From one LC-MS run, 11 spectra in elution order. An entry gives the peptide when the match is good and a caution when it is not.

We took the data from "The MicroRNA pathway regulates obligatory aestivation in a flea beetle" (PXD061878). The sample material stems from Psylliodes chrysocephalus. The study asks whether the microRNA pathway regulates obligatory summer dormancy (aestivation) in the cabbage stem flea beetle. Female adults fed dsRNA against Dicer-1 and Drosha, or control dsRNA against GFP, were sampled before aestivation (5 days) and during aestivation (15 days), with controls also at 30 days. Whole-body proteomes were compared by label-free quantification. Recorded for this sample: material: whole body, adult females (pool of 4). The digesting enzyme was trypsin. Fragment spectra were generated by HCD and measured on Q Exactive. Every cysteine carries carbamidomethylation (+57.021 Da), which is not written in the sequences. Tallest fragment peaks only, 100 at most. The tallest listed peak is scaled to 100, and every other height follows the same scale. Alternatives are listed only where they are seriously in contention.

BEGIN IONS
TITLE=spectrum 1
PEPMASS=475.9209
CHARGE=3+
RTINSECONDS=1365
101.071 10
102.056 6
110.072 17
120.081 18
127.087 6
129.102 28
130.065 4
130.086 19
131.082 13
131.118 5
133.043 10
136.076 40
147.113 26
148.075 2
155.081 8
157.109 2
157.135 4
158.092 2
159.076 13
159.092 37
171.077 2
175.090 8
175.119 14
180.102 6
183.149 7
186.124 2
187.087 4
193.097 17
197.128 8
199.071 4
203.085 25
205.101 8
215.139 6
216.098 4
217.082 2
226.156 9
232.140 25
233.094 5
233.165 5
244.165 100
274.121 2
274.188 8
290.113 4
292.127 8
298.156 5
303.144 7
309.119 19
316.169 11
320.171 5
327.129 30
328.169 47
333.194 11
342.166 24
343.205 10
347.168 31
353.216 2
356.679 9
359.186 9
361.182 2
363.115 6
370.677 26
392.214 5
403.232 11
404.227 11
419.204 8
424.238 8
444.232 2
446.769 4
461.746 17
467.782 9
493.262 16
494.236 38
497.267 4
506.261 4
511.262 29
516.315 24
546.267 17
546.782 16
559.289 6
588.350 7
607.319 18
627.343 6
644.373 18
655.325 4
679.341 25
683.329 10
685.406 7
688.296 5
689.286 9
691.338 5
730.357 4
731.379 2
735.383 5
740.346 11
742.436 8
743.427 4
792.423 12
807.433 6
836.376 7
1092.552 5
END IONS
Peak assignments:
102.056 → imm E
110.072 → imm H
129.102 → y1-18
130.086 → y1-17
136.076 → imm Y
147.113 → y1
159.092 → imm W
303.144 → b2-17
316.169 → y2-17
320.171 → b2
333.194 → y2
342.166 → b5(2+)
343.205 → y6(2+)
353.216 → internal-PLAA
370.677 → b6(2+)
404.227 → y3
419.204 → b7(2+)
511.262 → b9(2+)
546.267 → b4
546.782 → b10(2+)
588.350 → y5
683.329 → b5
685.406 → y6
740.346 → b6
1092.552 → b10
Best match: YRPEHGPLAAWK picked at isotope +1 99%
Calculated mass: 1423.7361 Da
Share of listed intensity explained: 32%

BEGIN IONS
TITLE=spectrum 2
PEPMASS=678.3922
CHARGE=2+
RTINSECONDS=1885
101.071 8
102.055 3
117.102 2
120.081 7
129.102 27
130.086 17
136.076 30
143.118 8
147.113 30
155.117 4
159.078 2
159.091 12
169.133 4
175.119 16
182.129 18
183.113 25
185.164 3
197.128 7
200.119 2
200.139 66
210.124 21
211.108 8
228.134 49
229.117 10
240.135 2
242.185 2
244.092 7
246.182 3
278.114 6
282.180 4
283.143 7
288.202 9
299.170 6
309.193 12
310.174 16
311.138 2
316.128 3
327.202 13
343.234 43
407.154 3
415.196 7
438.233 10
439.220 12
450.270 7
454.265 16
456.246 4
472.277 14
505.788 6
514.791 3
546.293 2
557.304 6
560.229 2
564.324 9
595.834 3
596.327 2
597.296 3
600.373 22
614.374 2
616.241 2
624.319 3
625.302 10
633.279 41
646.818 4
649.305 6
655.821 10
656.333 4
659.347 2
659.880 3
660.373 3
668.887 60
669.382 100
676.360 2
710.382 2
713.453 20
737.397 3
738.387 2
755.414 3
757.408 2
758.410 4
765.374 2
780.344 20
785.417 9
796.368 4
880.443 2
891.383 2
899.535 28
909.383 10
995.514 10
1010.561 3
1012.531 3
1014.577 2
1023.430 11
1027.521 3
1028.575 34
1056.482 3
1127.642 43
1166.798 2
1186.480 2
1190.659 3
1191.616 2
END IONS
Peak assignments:
101.071 → a1
102.055 → imm E
129.102 → y1-18
130.086 → y1-17
147.113 → y1
159.091 → imm W
169.133 → internal-PV-28
197.128 → internal-PV
200.139 → a2
210.124 → b2-18
211.108 → b2-17
228.134 → b2
229.117 → internal-VE
242.185 → internal-IK
246.182 → y2
309.193 → b3-18
310.174 → b3-17
316.128 → internal-EW
327.202 → b3
343.234 → y3
415.196 → internal-VEW
438.233 → b4-18
439.220 → b4-17
450.270 → y7(2+)
454.265 → y4-18
456.246 → b4
472.277 → y4
505.788 → y8-18(2+)
514.791 → y8(2+)
546.293 → b9-18(2+)
557.304 → internal-EWIK
564.324 → y9(2+)
595.834 → b10-18(2+)
596.327 → b10-17(2+)
600.373 → y5
624.319 → b5-18
625.302 → b5-17
668.887 → precursor-18(2+)
669.382 → precursor-17(2+)
713.453 → y6
737.397 → b6-18
738.387 → b6-17
755.414 → b6
899.535 → y7
995.514 → b8-17
1010.561 → y8-18
1028.575 → y8
1127.642 → y9
1190.659 → b10-18
Best match: QVVEWIKEPVK picked at isotope +1 99%
Calculated mass: 1353.7656 Da
Share of listed intensity explained: 70%

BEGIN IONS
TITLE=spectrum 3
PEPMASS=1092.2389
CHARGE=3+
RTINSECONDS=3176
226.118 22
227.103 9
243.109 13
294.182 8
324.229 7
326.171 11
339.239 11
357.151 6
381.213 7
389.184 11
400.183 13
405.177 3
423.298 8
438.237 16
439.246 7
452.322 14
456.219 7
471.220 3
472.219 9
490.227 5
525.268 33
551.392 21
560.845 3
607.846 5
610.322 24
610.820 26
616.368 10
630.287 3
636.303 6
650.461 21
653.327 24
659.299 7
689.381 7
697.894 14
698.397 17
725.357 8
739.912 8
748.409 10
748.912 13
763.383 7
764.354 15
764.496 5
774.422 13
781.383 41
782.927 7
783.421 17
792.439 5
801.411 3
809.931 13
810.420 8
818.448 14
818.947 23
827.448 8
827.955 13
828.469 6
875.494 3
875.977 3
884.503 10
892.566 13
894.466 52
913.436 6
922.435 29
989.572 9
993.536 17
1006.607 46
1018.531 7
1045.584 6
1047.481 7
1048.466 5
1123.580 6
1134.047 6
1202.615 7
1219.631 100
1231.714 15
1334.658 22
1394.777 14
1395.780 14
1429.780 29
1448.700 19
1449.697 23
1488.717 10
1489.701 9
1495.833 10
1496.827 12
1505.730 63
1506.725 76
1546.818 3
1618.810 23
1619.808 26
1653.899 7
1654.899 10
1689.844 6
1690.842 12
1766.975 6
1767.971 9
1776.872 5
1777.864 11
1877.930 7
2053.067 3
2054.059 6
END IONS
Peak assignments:
226.118 → internal-PQ
227.103 → internal-PE
243.109 → internal-NQ
294.182 → y2
324.229 → internal-PIL
326.171 → internal-PEV
339.239 → b3
357.151 → internal-NQN
381.213 → y3
389.184 → internal-PQY
400.183 → internal-LGND
423.298 → internal-PILV
438.237 → y4
452.322 → b4
456.219 → internal-VNQN
490.227 → internal-PQYT
525.268 → y5
551.392 → b5
607.846 → b11-17(2+)
610.322 → y11(2+)
610.820 → y11(2+)+i
616.368 → b11(2+)
636.303 → y6-17
650.461 → b6
653.327 → y6
689.381 → b12-17(2+)
697.894 → b12(2+)
698.397 → b12(2+)+i
739.912 → b13-17(2+)
748.409 → b13(2+)
748.912 → b13(2+)+i
763.383 → y7-18
764.354 → y7-17
764.496 → b7
781.383 → y7
782.927 → b14-18(2+)
783.421 → b14-17(2+)
818.448 → b15-18(2+)
818.947 → b15-17(2+)
827.448 → b15(2+)
827.955 → b15(2+)+i
892.566 → b8
894.466 → y8
989.572 → b9-17
993.536 → y9
1006.607 → b9
1018.531 → b19-17(2+)
1202.615 → y11-17
1219.631 → y11
1231.714 → b11
1334.658 → y12
1394.777 → b12
1395.780 → b12+i
1448.700 → y13
1449.697 → y13+i
1495.833 → b13
1496.827 → b13+i
1505.730 → y14
1506.725 → y14+i
1618.810 → y15
1619.808 → y15+i
1653.899 → b15
1654.899 → b15+i
1689.844 → y16
1690.842 → y16+i
1766.975 → b16
1767.971 → b16+i
1776.872 → y17
1777.864 → y17+i
1877.930 → y18
2053.067 → b19
2054.059 → b19+i
Best match: KPILVVNQNPQYTSALGNDPEVIQQSGSFK picked at isotope +3 98%
Calculated mass: 3270.6885 Da
Share of listed intensity explained: 84%

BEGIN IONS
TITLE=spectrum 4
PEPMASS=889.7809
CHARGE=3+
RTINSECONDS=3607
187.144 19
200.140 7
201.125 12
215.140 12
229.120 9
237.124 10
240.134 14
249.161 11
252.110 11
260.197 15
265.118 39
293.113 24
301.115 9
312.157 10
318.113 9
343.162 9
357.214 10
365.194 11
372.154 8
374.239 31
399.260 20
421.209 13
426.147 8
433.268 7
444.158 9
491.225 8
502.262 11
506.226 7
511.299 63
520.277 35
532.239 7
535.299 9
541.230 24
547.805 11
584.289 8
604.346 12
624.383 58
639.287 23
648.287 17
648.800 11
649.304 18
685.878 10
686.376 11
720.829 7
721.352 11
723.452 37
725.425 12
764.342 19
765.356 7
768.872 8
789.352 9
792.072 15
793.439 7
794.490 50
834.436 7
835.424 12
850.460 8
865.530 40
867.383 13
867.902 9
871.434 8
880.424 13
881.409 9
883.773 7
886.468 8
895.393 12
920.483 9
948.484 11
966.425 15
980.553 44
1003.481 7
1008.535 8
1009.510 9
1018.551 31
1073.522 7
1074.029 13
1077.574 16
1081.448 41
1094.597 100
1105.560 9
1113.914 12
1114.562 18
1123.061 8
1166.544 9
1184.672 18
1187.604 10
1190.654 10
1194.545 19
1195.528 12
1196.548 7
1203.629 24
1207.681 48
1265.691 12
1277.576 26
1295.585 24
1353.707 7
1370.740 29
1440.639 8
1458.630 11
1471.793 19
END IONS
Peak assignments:
187.144 → internal-LT-28
201.125 → internal-VE-28
215.140 → internal-LT
229.120 → internal-VE
252.110 → internal-HN
260.197 → y2
265.118 → a2
293.113 → b2
301.115 → internal-NDA
318.113 → internal-DMA
343.162 → internal-LND
357.214 → y3-17
365.194 → internal-LHN
372.154 → internal-NDAA
374.239 → y3
421.209 → b3
433.268 → y8(2+)
502.262 → b4-18
506.226 → internal-YLND
511.299 → y4
520.277 → b4
541.230 → b9(2+)
547.805 → y10(2+)
604.346 → y11(2+)
624.383 → y5
639.287 → b11-18(2+)
648.287 → b11(2+)
685.878 → y12(2+)
686.376 → y12(2+)+i
720.829 → b12-18(2+)
723.452 → y6
764.342 → b6
794.490 → y7
850.460 → y15(2+)
865.530 → y8
895.393 → b7
966.425 → b8
980.553 → y9
1073.522 → y19(2+)
1074.029 → y19(2+)+i
1077.574 → y10-17
1081.448 → b9
1094.597 → y10
1114.562 → y20-17(2+)
1123.061 → y20(2+)
1166.544 → a10
1190.654 → y11-17
1194.545 → b10
1207.681 → y11
1277.576 → b11-18
1295.585 → b11
1353.707 → y12-17
1370.740 → y12
1440.639 → b12-18
1458.630 → b12
1471.793 → y13
Best match: YEKVEDMADLTYLNDAAVLHNLK picked at isotope +2 99%
Calculated mass: 2664.3105 Da
Share of listed intensity explained: 71%

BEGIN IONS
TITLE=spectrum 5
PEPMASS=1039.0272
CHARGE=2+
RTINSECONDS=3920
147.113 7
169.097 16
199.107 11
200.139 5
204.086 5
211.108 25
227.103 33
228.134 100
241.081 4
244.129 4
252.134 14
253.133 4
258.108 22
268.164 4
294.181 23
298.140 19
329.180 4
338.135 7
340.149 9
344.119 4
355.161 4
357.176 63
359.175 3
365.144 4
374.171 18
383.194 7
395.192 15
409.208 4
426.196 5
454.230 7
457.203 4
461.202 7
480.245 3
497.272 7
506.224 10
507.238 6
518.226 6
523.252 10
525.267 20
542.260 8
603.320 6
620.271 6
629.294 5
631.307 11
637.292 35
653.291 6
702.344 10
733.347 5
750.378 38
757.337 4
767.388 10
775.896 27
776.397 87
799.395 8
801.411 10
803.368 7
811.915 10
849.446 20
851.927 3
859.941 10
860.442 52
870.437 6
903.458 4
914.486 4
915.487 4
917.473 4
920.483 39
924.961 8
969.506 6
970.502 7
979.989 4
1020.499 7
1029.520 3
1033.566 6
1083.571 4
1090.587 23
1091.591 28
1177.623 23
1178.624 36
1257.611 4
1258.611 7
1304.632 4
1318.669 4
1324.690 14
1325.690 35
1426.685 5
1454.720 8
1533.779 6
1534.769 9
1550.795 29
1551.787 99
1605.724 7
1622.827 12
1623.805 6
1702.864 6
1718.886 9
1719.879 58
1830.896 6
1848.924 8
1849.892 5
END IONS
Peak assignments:
147.113 → y1
169.097 → internal-PA
199.107 → internal-EP-28
200.139 → a2
211.108 → b2-17
227.103 → internal-EP
228.134 → b2
258.108 → internal-QE
294.181 → y2
298.140 → internal-EPA
329.180 → a3
340.149 → b3-17
344.119 → internal-NND
355.161 → internal-QEP
357.176 → b3
374.171 → internal-PEF
395.192 → internal-EPAP
409.208 → y3
426.196 → internal-QEPA
454.230 → b4
457.203 → internal-INND
461.202 → internal-PEFS
497.272 → a5
506.224 → y4-17
518.226 → internal-PEFSG
523.252 → y4
525.267 → b5
542.260 → internal-PAPEF
620.271 → y5-17
629.294 → internal-PAPEFS
631.307 → internal-PEFSGI
637.292 → y5
733.347 → b7-18
750.378 → y6
767.388 → y14-17(2+)
775.896 → y14(2+)
776.397 → y14(2+)+i
849.446 → y7
859.941 → y16(2+)
860.442 → y16(2+)+i
903.458 → y8-17
920.483 → y8
1029.520 → precursor-17(2+)
1033.566 → y9
1090.587 → y10
1091.591 → y10+i
1177.623 → y11
1178.624 → y11+i
1324.690 → y12
1325.690 → y12+i
1550.795 → y14
1551.787 → y14+i
1718.886 → y16
1719.879 → y16+i
1830.896 → y17-17
Best match: VQEPAPEFSGIAVINNDFK picked at isotope +2 99%
Calculated mass: 2074.0371 Da
Share of listed intensity explained: 81%

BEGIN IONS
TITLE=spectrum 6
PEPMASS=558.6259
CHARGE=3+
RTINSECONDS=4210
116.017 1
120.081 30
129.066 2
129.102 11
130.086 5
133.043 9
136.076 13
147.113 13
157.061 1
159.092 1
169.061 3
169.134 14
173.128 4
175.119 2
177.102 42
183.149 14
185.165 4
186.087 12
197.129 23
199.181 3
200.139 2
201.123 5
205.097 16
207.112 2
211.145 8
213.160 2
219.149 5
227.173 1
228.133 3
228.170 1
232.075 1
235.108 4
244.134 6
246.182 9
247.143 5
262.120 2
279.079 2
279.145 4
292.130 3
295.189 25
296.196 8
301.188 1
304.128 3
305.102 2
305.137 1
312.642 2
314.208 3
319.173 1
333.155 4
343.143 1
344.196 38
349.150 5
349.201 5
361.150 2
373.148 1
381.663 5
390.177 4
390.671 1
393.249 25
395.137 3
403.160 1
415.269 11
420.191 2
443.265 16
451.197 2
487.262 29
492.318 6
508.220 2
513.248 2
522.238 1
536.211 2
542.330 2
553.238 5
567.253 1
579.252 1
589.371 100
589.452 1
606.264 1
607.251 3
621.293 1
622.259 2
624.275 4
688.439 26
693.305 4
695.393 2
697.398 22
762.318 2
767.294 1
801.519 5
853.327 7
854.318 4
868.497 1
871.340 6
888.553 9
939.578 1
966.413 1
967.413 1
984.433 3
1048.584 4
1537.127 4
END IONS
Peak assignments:
120.081 → imm F
129.102 → y1-18
130.086 → y1-17
133.043 → imm C(cam)
136.076 → imm Y
147.113 → y1
173.128 → internal-SL-28
177.102 → a2
185.165 → internal-LV-28
186.087 → internal-GQ
197.129 → y3(2+)
201.123 → internal-SL
205.097 → b2
207.112 → internal-YA-28
213.160 → internal-LV
219.149 → internal-VF-28
228.170 → y2-18
232.075 → internal-AC
235.108 → internal-YA
246.182 → y2
247.143 → internal-VF
262.120 → b3
292.130 → internal-QY
295.189 → y5(2+)
296.196 → internal-VPV
333.155 → internal-FGQ
343.143 → internal-CSL-18
344.196 → internal-PVF
349.150 → internal-GQY
361.150 → internal-CSL
373.148 → b4-17
390.177 → b4
393.249 → y3
395.137 → internal-YAC
443.265 → internal-VPVF
492.318 → y4
536.211 → b5-17
553.238 → b5
589.371 → y5
606.264 → b6-18
607.251 → b6-17
624.275 → b6
688.439 → y6
801.519 → y7
853.327 → b8-18
854.318 → b8-17
871.340 → b8
888.553 → y8
966.413 → b9-18
967.413 → b9-18+i
1048.584 → y9
Best match: GFGQYACSLVPVFVK picked at isotope +2 99%
Calculated mass: 1670.8490 Da
Share of listed intensity explained: 74%

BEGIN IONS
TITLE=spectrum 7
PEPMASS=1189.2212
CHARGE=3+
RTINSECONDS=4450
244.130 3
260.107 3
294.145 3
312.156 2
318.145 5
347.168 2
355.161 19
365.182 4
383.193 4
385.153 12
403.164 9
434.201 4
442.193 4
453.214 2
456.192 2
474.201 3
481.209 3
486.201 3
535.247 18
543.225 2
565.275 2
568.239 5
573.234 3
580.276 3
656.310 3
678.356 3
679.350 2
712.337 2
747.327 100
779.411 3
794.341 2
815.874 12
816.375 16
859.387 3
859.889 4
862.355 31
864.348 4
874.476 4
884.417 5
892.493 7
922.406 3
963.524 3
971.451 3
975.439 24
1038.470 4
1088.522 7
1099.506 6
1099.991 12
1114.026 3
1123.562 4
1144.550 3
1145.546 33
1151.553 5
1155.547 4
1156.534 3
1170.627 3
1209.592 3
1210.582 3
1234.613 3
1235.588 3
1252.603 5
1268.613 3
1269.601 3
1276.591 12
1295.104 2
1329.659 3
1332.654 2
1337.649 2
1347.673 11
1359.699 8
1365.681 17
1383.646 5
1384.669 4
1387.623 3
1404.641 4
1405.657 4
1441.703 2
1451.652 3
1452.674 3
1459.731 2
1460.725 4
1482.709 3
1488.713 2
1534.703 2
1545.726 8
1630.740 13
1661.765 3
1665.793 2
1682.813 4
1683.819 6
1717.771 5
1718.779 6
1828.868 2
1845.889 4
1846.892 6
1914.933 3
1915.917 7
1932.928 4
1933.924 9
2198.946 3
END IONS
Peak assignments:
244.130 → internal-SGV
260.107 → internal-QM
318.145 → internal-PGY
347.168 → y3
355.161 → internal-PEQ
385.153 → b3-18
403.164 → b3
434.201 → y4
442.193 → internal-SPEQ
456.192 → b4-18
474.201 → b4
481.209 → internal-PGYY
486.201 → internal-PEQM
535.247 → y5
543.225 → internal-PEQMG
565.275 → internal-PSSGVH
568.239 → internal-PGYYS
656.310 → internal-PEQMGL
747.327 → y7
815.874 → y15(2+)
816.375 → y15(2+)+i
859.387 → y16(2+)
859.889 → y16(2+)+i
862.355 → y8
975.439 → y9
1038.470 → b10
1088.522 → y10
1123.562 → a11
1145.546 → y11
1151.553 → b11
1252.603 → b12
1276.591 → y12
1347.673 → b13-18
1365.681 → b13
1387.623 → y13-17
1404.641 → y13
1630.740 → y15
1682.813 → b16
1683.819 → b16+i
1717.771 → y16
1718.779 → y16+i
1845.889 → b17
1846.892 → b17+i
1932.928 → b18
1933.924 → b18+i
Best match: EICAPSSGVHITLPGYYSPEQMGLLDPDTSDGR picked at isotope +3 98%
Calculated mass: 3561.6392 Da
Share of listed intensity explained: 70%

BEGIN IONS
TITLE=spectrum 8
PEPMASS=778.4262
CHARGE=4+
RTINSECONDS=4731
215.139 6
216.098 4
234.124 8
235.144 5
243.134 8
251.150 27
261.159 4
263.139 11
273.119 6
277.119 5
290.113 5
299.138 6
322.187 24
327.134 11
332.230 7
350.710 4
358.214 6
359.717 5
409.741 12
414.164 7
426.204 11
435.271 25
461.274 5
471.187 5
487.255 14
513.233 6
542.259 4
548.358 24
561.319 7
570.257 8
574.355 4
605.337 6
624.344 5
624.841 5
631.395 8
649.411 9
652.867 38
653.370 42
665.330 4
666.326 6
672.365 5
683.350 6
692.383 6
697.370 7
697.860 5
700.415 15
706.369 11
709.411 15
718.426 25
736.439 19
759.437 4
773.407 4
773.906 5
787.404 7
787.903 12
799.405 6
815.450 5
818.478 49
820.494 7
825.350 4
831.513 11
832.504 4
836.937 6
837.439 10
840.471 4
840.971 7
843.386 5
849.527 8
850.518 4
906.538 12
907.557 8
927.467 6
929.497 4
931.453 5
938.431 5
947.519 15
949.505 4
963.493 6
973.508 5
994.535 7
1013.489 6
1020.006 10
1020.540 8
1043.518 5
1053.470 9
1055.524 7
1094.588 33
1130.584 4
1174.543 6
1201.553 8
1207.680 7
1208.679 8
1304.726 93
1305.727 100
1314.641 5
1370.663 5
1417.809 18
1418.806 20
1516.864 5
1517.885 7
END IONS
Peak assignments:
215.139 → internal-IT
216.098 → internal-NT
235.144 → internal-YV-28
243.134 → internal-LE
251.150 → b2
261.159 → internal-IF
263.139 → internal-YV
273.119 → internal-GNT
277.119 → internal-FE
299.138 → internal-YY-28
322.187 → b3
327.134 → internal-YY
332.230 → y3
358.214 → internal-PIF
359.717 → b7-18(2+)
409.741 → y7(2+)
414.164 → internal-SYY
426.204 → internal-YYV
435.271 → b4
461.274 → y4
471.187 → internal-GSYY
487.255 → internal-PIFE
513.233 → internal-SYYV
548.358 → b5
561.319 → b11(2+)
574.355 → y5
624.344 → b13-18(2+)
624.841 → b13-17(2+)
631.395 → b6-18
649.411 → b6
652.867 → y11(2+)
653.370 → y11(2+)+i
700.415 → y12-18(2+)
706.369 → b14-17(2+)
709.411 → y12(2+)
718.426 → b7-18
736.439 → b7
773.407 → precursor-17(4+)
787.404 → b15-18(2+)
787.903 → b15-17(2+)
818.478 → y7
831.513 → b8-18
836.937 → b16-18(2+)
837.439 → b16-17(2+)
840.471 → y14(2+)
840.971 → y14(2+)+i
849.527 → b8
906.538 → b9
929.497 → y25(3+)
947.519 → y8
1094.588 → y9
1207.680 → y10
1208.679 → y10+i
1304.726 → y11
1305.727 → y11+i
1417.809 → y12
1418.806 → y12+i
1516.864 → y13
Best match: IHALITSIGNTGSYYVLPIFEPFLEGKK picked at isotope +3 80%; alternatively IHALITSIGN(+0.98)TGSYYVLPIFEPFLEGKK picked at isotope +2 15%
The 1 Da shift has two readings: isotope or deamidation.

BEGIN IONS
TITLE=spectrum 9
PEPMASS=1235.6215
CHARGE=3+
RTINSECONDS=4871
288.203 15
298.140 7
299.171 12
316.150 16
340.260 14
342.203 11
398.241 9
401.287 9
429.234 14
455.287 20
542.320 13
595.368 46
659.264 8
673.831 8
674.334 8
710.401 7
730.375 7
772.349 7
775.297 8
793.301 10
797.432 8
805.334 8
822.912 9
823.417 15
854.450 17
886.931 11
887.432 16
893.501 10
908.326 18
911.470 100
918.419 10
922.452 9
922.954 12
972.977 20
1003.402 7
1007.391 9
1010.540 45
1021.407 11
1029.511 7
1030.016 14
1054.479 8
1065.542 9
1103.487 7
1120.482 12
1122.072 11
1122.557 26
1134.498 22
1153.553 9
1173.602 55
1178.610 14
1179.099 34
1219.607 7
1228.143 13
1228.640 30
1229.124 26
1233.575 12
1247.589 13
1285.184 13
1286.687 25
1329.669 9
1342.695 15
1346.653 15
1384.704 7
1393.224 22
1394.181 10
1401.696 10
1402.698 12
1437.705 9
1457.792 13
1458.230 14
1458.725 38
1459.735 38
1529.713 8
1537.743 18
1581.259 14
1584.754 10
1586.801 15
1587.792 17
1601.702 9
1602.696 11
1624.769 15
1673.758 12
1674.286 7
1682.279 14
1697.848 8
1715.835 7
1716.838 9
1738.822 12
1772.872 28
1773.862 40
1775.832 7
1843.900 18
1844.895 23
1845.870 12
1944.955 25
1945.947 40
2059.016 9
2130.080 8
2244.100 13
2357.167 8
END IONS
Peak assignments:
288.203 → y2
298.140 → internal-LDS-18
316.150 → internal-LDS
340.260 → b3
342.203 → internal-ILD
401.287 → y3
429.234 → internal-ILDS
455.287 → b4
542.320 → b5
595.368 → y5
710.401 → y6
797.432 → y7
854.450 → y8
886.931 → y17(2+)
887.432 → y17(2+)+i
911.470 → y9
918.419 → b8
922.452 → y18(2+)
922.954 → y18(2+)+i
972.977 → y19(2+)
1010.540 → y10
1029.511 → y20(2+)
1030.016 → y20(2+)+i
1122.557 → y22(2+)
1134.498 → b10
1173.602 → y11
1179.099 → y23(2+)
1219.607 → y24-18(2+)
1228.640 → y24(2+)
1247.589 → b11
1285.184 → y25(2+)
1286.687 → y12
1342.695 → y26(2+)
1346.653 → b12
1384.704 → y13-17
1393.224 → y27(2+)
1401.696 → y13
1402.698 → y13+i
1458.725 → y14
1459.735 → b13
1537.743 → y29(2+)
1581.259 → y30(2+)
1586.801 → y15
1587.792 → y15+i
1624.769 → y31(2+)
1673.758 → y32-17(2+)
1682.279 → y32(2+)
1697.848 → y16-18
1715.835 → y16
1716.838 → y16+i
1738.822 → y33(2+)
1772.872 → y17
1773.862 → y17+i
1843.900 → y18
1844.895 → y18+i
1944.955 → y19
1945.947 → y19+i
2244.100 → y22
2357.167 → y23
Best match: LILDSSCETDIVIN(+0.98)AITAGEQGDIYVGGSDGHIIR picked at isotope +2 85%
Calculated mass: 3701.8094 Da
Share of listed intensity explained: 73%

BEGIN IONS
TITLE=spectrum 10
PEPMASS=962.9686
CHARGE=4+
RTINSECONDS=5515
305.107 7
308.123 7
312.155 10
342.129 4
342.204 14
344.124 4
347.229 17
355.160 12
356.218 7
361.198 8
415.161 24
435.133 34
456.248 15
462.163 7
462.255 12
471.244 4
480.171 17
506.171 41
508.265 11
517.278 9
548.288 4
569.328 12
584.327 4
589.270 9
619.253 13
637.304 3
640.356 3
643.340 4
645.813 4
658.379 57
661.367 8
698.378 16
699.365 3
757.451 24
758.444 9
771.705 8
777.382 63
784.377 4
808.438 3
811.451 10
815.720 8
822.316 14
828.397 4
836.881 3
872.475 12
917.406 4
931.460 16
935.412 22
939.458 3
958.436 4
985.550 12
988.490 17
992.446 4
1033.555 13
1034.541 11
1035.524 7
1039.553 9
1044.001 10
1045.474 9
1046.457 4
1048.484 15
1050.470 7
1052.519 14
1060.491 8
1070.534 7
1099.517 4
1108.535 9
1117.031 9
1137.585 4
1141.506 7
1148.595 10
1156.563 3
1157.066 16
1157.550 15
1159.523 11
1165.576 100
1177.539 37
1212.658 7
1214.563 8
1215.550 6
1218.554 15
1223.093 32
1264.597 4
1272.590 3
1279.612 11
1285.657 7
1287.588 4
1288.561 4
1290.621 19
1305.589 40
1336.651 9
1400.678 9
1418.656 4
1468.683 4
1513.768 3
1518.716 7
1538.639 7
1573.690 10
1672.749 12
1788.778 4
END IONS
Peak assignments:
308.123 → b3
312.155 → internal-DVP
342.129 → internal-DPE
342.204 → internal-LLD
347.229 → y3
355.160 → internal-PEQ
356.218 → internal-LLE
462.163 → b5-18
462.255 → y4
471.244 → internal-ELLD
480.171 → b5
569.328 → internal-PSSALL
640.356 → y6-18
643.340 → y11(2+)
658.379 → y6
757.451 → y7
777.382 → y20(3+)
815.720 → y21(3+)
822.316 → b9
872.475 → y8
917.406 → b10-18
931.460 → y16(2+)
935.412 → b10
985.550 → y9
988.490 → y17(2+)
1044.001 → y18-17(2+)
1048.484 → b11
1052.519 → y18(2+)
1108.535 → y19-17(2+)
1117.031 → y19(2+)
1156.563 → y20-18(2+)
1157.066 → y20-17(2+)
1159.523 → b12-18
1165.576 → y20(2+)
1177.539 → b12
1214.563 → y21-17(2+)
1223.093 → y21(2+)
1272.590 → b13-18
1279.612 → y22(2+)
1285.657 → y11
1290.621 → b13
1400.678 → y12
1513.768 → y13
1518.716 → b15
Best match: GYSGDPSSALLELLDPEQNSNFLDHYLDVPVDLSK picked at isotope +1 99%
Calculated mass: 3846.8476 Da
Share of listed intensity explained: 58%

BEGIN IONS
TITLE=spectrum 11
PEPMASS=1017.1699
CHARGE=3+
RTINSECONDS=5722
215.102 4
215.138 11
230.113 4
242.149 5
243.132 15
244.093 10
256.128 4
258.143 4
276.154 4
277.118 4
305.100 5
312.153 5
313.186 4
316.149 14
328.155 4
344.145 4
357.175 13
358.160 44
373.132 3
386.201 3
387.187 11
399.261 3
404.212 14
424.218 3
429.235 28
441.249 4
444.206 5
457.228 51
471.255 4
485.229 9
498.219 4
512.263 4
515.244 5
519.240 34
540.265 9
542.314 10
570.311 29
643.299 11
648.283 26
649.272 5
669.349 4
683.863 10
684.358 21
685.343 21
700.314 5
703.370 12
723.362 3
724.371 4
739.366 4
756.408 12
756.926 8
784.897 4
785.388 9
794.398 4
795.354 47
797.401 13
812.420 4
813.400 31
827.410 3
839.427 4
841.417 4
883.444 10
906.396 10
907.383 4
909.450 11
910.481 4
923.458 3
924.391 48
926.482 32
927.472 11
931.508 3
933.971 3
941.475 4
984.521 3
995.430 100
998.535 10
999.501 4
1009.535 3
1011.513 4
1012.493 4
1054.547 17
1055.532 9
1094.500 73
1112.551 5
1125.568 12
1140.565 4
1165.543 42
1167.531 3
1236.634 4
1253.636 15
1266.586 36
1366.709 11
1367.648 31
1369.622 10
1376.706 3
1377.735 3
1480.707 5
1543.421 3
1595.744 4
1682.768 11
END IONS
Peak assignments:
215.102 → internal-DV
215.138 → a2
242.149 → internal-QI
243.132 → b2
244.093 → internal-DQ
258.143 → y2-18
276.154 → y2
277.118 → internal-EF
313.186 → internal-IQA
316.149 → internal-LSD
344.145 → internal-EDV
357.175 → internal-IDQ
358.160 → b3
373.132 → internal-EDQ
386.201 → y3-18
387.187 → y3-17
404.212 → y3
429.235 → a4
441.249 → internal-QIQA
444.206 → internal-QLSD
457.228 → b4
498.219 → y8(2+)
519.240 → y4
542.314 → a5
570.311 → b5
648.283 → y5
685.343 → b6
795.354 → y6
813.400 → b7
906.396 → y7-18
907.383 → y7-17
909.450 → b8-17
924.391 → y7
926.482 → b8
995.430 → y8
1054.547 → b9
1094.500 → y9
1125.568 → b10
1165.543 → y10
1253.636 → b11
1266.586 → y11
1366.709 → b12
1367.648 → y12
1480.707 → y13
1595.744 → y14
1682.768 → y15
Best match: LEDVIDQIQAQLSDLTTAVAEFEDQEK picked at isotope +1 99%
Calculated mass: 3047.4823 Da
Share of listed intensity explained: 75%